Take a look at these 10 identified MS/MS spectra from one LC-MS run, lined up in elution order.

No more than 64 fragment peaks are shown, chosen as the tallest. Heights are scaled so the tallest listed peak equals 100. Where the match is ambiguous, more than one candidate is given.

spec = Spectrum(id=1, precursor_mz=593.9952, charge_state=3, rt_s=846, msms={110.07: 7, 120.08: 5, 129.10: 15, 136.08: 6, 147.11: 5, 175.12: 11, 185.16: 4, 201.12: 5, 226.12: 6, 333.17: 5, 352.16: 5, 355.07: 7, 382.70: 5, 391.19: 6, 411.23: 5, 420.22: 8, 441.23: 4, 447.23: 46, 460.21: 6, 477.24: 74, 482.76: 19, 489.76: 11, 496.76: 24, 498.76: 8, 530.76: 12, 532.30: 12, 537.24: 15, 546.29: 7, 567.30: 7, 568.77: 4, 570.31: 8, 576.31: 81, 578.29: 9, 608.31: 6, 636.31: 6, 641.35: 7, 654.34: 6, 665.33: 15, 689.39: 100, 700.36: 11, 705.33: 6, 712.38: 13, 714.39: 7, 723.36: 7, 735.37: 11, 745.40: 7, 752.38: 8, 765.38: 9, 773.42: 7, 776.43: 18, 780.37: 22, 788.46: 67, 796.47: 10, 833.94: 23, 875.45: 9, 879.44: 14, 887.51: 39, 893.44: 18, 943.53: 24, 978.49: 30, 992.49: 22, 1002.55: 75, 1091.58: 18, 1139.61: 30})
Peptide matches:
#1 LDKGQVHDVVLVGGSTR - 0.99
Annotation: 110.07 [Imm-H], 175.12 [y1], 201.12 [a2], 352.16 [internal VHD], 420.22 [y4], 447.23 [b8^2], 460.21 [y5-NH3], 477.24 [y5], 496.76 [b9^2], 546.29 [b10^2], 570.31 [y11^2], 576.31 [y6], 641.35 [b6], 689.39 [y7], 712.38 [y14^2], 776.43 [y15^2], 788.46 [y8], 833.94 [y16^2], 887.51 [y9], 893.44 [b8], 1002.55 [y10], 1091.58 [b10], 1139.61 [y11]

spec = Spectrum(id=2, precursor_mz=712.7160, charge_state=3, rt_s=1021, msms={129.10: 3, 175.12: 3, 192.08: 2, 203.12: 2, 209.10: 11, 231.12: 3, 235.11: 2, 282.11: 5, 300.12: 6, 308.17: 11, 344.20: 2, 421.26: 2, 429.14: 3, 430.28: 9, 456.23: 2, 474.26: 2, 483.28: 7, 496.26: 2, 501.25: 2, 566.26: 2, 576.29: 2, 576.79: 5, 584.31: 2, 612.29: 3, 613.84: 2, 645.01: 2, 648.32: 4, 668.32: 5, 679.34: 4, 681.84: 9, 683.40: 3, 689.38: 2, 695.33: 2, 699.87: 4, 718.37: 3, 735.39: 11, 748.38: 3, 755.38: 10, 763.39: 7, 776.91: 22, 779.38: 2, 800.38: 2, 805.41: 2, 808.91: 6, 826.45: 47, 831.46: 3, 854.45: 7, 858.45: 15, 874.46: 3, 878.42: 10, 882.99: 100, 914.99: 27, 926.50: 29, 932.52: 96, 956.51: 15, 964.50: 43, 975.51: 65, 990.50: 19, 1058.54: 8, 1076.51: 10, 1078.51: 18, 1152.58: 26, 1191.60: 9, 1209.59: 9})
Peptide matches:
#1 AHVIVM[Oxidation]AATNRPNSIDAALR - 0.99
Annotation: 175.12 [y1], 209.10 [b2], 308.17 [b3], 421.26 [b4], 430.28 [y4], 613.84 [y11^2], 699.87 [y13^2], 735.39 [y14^2], 776.91 [y15-CH4SO^2], 808.91 [y15^2], 826.45 [y16-CH4SO^2], 858.45 [y16^2], 882.99 [y17-CH4SO^2], 914.99 [y17^2], 956.51 [y9]

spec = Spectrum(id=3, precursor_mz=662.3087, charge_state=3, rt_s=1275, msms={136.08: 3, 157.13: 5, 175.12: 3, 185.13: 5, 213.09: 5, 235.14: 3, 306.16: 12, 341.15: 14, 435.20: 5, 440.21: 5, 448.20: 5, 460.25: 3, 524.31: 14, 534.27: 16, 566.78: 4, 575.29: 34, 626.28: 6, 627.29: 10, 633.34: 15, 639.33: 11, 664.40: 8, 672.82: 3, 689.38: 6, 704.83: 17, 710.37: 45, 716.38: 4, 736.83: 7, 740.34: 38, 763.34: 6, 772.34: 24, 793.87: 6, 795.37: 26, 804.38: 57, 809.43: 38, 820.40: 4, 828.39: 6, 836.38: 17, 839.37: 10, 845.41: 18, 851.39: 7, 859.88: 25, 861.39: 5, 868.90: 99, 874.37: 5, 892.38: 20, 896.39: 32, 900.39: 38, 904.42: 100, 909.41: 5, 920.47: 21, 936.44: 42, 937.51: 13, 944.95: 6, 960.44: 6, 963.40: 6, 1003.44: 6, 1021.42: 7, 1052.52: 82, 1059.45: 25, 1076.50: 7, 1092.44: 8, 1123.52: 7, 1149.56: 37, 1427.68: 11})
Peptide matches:
#1 LAEQAERYDEM[Oxidation]VVEMR - 0.90
Annotation: 136.08 [Imm-Y], 157.13 [a2], 175.12 [y1], 185.13 [b2], 306.16 [y2], 435.20 [y3], 534.27 [y4], 633.34 [y5], 704.83 [y11-CH4SO^2], 716.38 [y6-CH4SO], 736.83 [y11^2], 740.34 [y12-CH4SO^2], 763.34 [y6-NH3], 772.34 [y12^2], 804.38 [y13-CH4SO^2], 836.38 [y13^2], 845.41 [y7-CH4SO], 892.38 [y7-NH3], 909.41 [y7], 960.44 [y8-CH4SO], 1076.50 [b9]

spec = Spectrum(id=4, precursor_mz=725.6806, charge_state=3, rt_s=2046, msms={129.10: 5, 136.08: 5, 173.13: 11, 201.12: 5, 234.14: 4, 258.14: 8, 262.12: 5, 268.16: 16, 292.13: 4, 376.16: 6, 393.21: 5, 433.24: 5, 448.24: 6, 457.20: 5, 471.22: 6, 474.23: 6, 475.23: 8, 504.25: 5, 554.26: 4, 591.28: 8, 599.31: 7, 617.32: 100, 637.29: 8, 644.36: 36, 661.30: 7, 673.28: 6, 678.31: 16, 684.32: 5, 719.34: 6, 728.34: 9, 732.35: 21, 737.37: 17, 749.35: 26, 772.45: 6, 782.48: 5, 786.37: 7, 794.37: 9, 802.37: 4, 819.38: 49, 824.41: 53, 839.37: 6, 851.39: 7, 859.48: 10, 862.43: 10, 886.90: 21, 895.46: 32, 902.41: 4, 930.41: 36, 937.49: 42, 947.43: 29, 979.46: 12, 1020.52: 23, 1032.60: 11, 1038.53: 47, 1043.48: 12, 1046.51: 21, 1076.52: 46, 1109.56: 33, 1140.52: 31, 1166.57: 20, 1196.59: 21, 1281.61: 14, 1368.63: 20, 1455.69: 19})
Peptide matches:
#1 SLGYAYVNFNVQSDPSSAQK - 0.90
Annotation: 129.10 [y1-H2O], 136.08 [Imm-Y], 173.13 [a2], 201.12 [b2], 258.14 [b3], 292.13 [internal GYA], 376.16 [internal NFN], 433.24 [y4], 471.22 [internal PSSAQ], 474.23 [y9^2], 599.31 [y6-H2O], 617.32 [y6], 637.29 [b6-H2O], 732.35 [y7], 802.37 [y8-NH3], 819.38 [y8], 851.39 [b8-NH3], 930.41 [y9-NH3], 947.43 [y9], 979.46 [y18-NH3^2], 1046.51 [y10]

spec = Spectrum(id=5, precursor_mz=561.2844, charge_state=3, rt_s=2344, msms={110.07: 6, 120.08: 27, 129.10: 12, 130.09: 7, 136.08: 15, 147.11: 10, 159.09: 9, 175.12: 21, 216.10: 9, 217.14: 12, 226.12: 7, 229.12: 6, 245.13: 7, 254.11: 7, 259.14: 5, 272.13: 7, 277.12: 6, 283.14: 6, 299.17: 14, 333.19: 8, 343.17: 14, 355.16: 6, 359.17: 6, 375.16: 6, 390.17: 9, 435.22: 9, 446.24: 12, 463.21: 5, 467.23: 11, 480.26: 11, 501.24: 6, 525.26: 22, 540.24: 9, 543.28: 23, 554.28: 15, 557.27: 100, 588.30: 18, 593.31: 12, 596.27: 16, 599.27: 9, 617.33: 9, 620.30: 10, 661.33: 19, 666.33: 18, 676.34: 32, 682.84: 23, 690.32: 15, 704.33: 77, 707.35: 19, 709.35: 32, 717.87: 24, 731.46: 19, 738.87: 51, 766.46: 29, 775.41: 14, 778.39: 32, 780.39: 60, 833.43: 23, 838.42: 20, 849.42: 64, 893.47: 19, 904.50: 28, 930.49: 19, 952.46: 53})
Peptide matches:
#1 YALSPEQIAIEYER - 0.90
Annotation: 136.08 [Imm-Y], 175.12 [y1], 435.22 [b4], 467.23 [y3], 596.27 [y4], 709.35 [y5], 780.39 [y6], 893.47 [y7]

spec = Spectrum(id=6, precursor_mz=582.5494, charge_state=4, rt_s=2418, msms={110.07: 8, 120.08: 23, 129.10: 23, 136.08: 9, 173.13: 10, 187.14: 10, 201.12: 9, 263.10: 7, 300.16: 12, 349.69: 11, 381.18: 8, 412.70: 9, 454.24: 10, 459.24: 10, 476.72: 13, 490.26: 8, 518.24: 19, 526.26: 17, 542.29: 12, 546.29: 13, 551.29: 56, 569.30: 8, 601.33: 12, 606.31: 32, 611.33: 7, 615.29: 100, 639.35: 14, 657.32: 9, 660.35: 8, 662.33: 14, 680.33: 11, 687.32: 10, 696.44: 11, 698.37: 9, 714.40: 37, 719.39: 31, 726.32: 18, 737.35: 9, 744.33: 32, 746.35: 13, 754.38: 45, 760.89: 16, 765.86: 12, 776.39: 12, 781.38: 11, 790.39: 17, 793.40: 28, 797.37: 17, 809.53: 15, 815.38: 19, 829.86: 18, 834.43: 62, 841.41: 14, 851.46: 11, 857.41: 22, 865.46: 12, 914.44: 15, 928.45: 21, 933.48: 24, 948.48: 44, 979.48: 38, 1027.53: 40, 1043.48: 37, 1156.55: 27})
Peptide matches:
#1 AAFDLKPPPYALDALEPHM[Oxidation]SK - 0.90
Annotation: 110.07 [Imm-H], 120.08 [Imm-F], 129.10 [y1-H2O], 136.08 [Imm-Y], 300.16 [internal ALD], 381.18 [y3], 454.24 [y4-CH4SO], 518.24 [y4], 526.26 [internal PPPYA], 551.29 [y5-CH4SO], 615.29 [y5], 639.35 [internal PPPYAL], 680.33 [y6-CH4SO], 687.32 [y12-NH3^2], 726.32 [y6-H2O], 744.33 [y6], 776.39 [precursor^3], 841.41 [y15^2], 857.41 [y7], 928.45 [y8], 979.48 [y9-CH4SO], 1043.48 [y9], 1156.55 [y10]

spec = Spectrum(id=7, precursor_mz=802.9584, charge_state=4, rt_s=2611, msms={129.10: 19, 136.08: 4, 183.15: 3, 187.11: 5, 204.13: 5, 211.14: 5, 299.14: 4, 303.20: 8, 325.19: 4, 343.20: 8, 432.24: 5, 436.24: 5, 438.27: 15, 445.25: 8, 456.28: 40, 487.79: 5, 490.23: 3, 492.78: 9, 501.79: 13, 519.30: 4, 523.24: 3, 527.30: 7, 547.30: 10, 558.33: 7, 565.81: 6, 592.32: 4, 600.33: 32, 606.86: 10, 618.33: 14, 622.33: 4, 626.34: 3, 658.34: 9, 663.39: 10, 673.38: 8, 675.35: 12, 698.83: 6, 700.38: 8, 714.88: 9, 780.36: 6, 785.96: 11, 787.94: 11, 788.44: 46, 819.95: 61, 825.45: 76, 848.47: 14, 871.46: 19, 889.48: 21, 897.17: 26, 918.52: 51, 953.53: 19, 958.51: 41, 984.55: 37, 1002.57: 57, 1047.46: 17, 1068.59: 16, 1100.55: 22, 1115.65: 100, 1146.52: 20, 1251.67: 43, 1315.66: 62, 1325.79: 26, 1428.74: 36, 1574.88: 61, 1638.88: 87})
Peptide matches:
#1 DVKIPVVGGHAGITILPLISQM[Oxidation]KPQPAEVGK - 0.90
Annotation: 129.10 [y1-H2O], 183.15 [internal IP-CO], 187.11 [a2], 204.13 [y2], 211.14 [internal IP], 303.20 [y3], 325.19 [b3-H2O], 343.20 [b3], 432.24 [y4], 438.27 [b4-H2O], 456.28 [b4], 492.78 [b10-H2O^2], 501.79 [b10^2], 547.30 [internal PVVGGH], 565.81 [b12^2], 600.33 [y6], 658.34 [y12^2], 714.88 [y13^2], 785.96 [b16^2], 787.94 [y15-CH4SO^2], 819.95 [y15^2], 825.45 [y8], 918.52 [y27^3], 953.53 [y9], 984.55 [b10-H2O], 1002.57 [b10], 1068.59 [y20^2], 1251.67 [y12-CH4SO], 1315.66 [y12], 1428.74 [y13], 1638.88 [y15]

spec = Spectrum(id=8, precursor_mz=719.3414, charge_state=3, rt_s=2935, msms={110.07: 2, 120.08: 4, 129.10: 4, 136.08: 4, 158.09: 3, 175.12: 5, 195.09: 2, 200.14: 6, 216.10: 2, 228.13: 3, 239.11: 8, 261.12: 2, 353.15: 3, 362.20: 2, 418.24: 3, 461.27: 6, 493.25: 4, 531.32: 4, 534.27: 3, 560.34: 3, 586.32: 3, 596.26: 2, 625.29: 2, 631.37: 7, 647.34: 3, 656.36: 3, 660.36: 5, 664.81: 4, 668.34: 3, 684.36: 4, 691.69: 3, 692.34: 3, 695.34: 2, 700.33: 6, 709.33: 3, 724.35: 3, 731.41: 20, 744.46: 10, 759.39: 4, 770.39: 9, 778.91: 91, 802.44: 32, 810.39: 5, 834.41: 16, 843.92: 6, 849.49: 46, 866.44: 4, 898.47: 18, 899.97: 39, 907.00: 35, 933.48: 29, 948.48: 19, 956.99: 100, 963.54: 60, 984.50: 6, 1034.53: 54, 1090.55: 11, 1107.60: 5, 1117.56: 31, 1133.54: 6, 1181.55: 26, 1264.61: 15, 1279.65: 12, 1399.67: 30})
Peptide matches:
#1 NATNVEQAFM[Oxidation]TMAAEIKDR - 0.99
Annotation: 120.08 [Imm-F], 158.09 [a2], 175.12 [y1], 418.24 [y3], 531.32 [y4], 660.36 [y5], 664.81 [y11^2], 668.34 [y12-CH4SO^2], 700.33 [y12^2], 731.41 [y6], 802.44 [y7], 933.48 [y8], 1034.53 [y9], 1117.56 [y10-CH4SO], 1181.55 [y10], 1399.67 [y12]

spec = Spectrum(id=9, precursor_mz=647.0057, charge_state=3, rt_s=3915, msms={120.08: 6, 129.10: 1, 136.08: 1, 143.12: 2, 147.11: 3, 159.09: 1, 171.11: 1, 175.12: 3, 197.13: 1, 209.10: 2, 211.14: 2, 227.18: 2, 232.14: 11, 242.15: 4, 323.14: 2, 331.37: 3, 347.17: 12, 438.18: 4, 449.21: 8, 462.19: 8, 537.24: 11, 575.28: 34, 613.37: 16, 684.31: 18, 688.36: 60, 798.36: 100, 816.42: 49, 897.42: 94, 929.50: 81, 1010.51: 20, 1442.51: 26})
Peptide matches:
#1 AHNDVFNVLLQILDDGR - 0.99
Annotation: 120.08 [Imm-F], 175.12 [y1], 209.10 [b2], 227.18 [internal LL], 232.14 [y2], 242.15 [internal LQ], 323.14 [b3], 347.17 [y3], 438.18 [b4], 449.21 [b8^2], 462.19 [y4], 537.24 [b5], 575.28 [y5], 684.31 [b6], 688.36 [y6], 798.36 [b7], 816.42 [y7], 897.42 [b8], 929.50 [y8], 1010.51 [b9]

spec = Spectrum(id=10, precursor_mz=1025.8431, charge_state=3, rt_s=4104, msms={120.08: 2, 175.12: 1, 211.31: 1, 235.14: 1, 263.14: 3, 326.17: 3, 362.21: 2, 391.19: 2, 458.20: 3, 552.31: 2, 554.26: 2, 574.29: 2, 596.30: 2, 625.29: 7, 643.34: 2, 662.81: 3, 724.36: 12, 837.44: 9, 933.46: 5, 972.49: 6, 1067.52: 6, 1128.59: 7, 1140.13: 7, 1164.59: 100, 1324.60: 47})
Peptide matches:
#1 YVVLFFYPLDFTFVC[Carbamidomethyl]PTEIVAYSER - 0.90
Annotation: 120.08 [Imm-F], 175.12 [y1], 235.14 [a2], 263.14 [b2], 326.17 [internal PLD], 362.21 [b3], 391.19 [y3], 458.20 [internal FFY], 554.26 [y4], 625.29 [y5], 662.81 [y11^2], 724.36 [y6], 837.44 [y7], 1164.59 [y10], 1324.60 [y11]

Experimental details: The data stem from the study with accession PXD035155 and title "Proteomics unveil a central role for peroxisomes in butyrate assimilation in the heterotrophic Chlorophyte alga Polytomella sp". The sample comes from Polytomella sp. SAG 198.80. The study asks which metabolic pathways let the non-photosynthetic green alga Polytomella sp. assimilate butyrate, a volatile fatty acid found in dark fermentation effluents. Cells were grown on acetate or butyrate at 1 gC/L, sampled in exponential phase and compared by label-free quantitative proteomics, with three biological replicates per carbon source. Experimental condition: strain: SAG 198.80; material: cells; medium: HBP medium with butyrate (1 gC/L); time: exponential growth phase. Proteolysis was carried out with trypsin. Instrument of acquisition: Q Exactive HF.